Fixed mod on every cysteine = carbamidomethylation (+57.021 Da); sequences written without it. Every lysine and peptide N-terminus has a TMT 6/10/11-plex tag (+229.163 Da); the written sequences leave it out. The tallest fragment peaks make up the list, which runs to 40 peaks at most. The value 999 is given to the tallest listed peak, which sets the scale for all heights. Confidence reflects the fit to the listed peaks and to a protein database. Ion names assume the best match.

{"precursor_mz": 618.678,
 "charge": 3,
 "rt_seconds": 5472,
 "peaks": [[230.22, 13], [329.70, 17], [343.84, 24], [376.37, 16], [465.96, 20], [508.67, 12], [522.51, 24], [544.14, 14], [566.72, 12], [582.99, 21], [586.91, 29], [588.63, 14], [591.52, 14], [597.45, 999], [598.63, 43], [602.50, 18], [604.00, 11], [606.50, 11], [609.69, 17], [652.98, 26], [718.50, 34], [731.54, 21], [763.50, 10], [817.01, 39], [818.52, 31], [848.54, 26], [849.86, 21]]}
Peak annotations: {"343.84": "b2 2+", "522.51": "b5 2+", "652.98": "b7 2+", "718.50": "b8 2+"}
Leading candidate: VKPFICTMPM(ox)R
Match confidence: favoured
Alternative assignments: VKPFICTM(ox)PMR [outside chance]
From protein: Cilia- and flagella-associated protein 20 (CFAP20, Q9Y6A4)
Precursor neutral mass: 1853.012 Da

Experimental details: The sample was obtained from Homo sapiens. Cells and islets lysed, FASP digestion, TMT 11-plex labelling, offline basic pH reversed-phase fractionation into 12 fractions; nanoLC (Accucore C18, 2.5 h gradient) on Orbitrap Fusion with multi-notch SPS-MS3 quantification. Sample details: run type: fraction series; material: hiPSC-derived pancreatic endocrine cells and adult pancreatic islets (mixed in TMT pool); extract: basic pH reversed-phase peptide fraction. Proteins were proteolysed with trypsin. Instrument: Orbitrap Fusion, CID. Fragments were measured at unit resolution, so match them within 0.5 m/z.